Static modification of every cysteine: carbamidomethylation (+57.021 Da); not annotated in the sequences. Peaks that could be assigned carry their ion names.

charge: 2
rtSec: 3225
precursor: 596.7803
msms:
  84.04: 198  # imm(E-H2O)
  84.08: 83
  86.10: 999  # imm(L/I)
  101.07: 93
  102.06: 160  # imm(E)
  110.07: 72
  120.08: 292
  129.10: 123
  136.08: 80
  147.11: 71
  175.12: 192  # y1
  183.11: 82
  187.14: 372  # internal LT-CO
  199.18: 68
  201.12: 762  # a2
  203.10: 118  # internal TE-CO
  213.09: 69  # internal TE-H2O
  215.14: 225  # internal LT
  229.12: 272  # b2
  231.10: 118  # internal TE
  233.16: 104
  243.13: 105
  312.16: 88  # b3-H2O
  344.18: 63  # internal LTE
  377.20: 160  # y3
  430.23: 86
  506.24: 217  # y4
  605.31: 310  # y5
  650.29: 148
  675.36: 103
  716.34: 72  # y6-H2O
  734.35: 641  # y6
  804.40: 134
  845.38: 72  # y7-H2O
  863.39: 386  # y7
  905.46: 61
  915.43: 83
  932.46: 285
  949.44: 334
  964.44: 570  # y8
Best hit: DLTEEVEAMR, probability 0.99
Formula: C48H81N13O20S
Monoisotopic mass: 1191.5442 Da
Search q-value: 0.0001
Observed mass: 1191.546 Da
Order not fixed by the main ion series: D1-L2, A8-M9

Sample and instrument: Sample source (organism): Schistosoma mansoni. The sample: material: esophageal fragment; time: adult, 45 days after mouse infection. Digestion: trypsin.